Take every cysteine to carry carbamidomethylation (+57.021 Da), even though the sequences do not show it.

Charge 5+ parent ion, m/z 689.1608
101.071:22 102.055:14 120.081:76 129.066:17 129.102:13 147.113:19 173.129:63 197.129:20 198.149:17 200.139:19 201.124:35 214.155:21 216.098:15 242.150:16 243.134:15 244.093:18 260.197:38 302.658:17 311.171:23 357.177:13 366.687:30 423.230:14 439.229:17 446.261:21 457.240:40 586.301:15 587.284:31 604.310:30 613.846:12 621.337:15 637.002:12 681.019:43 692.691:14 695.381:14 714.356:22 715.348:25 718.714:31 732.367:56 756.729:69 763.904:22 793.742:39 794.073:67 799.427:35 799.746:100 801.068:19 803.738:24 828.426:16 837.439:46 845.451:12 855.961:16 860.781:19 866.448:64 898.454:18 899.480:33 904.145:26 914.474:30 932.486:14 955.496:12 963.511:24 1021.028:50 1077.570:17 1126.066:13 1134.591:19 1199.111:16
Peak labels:
a1 101.071
immonium E 102.055
immonium F 120.081
internal LS-CO 173.129
internal LS 201.124
a2 214.155
internal TN 216.098
b2 242.150
internal IE 243.134
internal EN 244.093
y2 260.197
internal IEN 357.177
b4-H2O 439.229
b4 457.240
b5-H2O 586.301
b5-NH3 587.284
b5 604.310
y18 3+ 681.019
b6-H2O 714.356
b6-NH3 715.348
y19 3+ 718.714
b6 732.367
y20 3+ 756.729
y21 3+ 799.746
b7-NH3 828.426
y22 3+ 837.439
b7 845.451
y23 3+ 866.448
y24 3+ 904.145
b8-H2O 914.474
b8 932.486
y17 2+ 963.511
y18 2+ 1021.028
y19 2+ 1077.570
y20-NH3 2+ 1126.066
y20 2+ 1134.591
y21 2+ 1199.111
ID: QITNFQLSIENLDQ(deam)SLAHYGRPKIDGELKI, 85%
Modifications: deamidation on Q14 | Monoisotopic mass: 3440.7940 Da | Error: -7.7 ppm | Intensity explained: 67% | Backbone bonds with an ion: 12 of 29 | Protein: Proto-oncogene vav (VAV1, P15498) | Organism: Homo sapiens

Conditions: The specimen is from Homo sapiens. Sample conditions: strain: Jurkat; extract: K-GG peptide immunoprecipitation; method: SILAC triple labelling (light/medium/heavy), basic reversed-phase fractionation; fraction: basic reversed-phase fraction 4. The data were collected using HCD fragmentation.